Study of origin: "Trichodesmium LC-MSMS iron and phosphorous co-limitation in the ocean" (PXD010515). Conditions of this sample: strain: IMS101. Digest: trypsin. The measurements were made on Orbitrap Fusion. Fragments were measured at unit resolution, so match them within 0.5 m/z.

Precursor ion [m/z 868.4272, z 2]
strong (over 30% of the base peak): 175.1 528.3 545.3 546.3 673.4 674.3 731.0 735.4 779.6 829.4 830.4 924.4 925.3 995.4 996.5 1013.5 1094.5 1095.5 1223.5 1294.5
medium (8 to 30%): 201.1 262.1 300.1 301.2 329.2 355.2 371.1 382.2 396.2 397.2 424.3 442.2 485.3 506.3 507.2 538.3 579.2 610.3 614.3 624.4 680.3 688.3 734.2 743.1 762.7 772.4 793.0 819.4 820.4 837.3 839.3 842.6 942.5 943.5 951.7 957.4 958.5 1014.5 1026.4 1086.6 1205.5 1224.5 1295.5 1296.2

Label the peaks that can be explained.
175.1	y1
301.2	a4
329.2	b4
424.3	b5-H2O
442.2	b5
485.3	a6
545.3	y5
546.3	y5 13C
614.3	a7
624.4	b7-H2O
674.3	y6
819.4	y7-H2O
820.4	y7-NH3
837.3	y7
924.4	y8
995.4	y9
996.5	y9 13C
1094.5	y10
1205.5	y11-H2O
1223.5	y11
1224.5	y11 13C
1294.5	y12
1295.5	y12 13C

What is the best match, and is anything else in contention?
LGTGLAEVASYEPGTDR
Estimated probability: 0.99
Competing matches: none

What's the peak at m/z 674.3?
m/z 674.3 is y6: the last 6 residues (EPGTDR), charge 1+.

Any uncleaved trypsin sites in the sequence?
Missed sites: 0.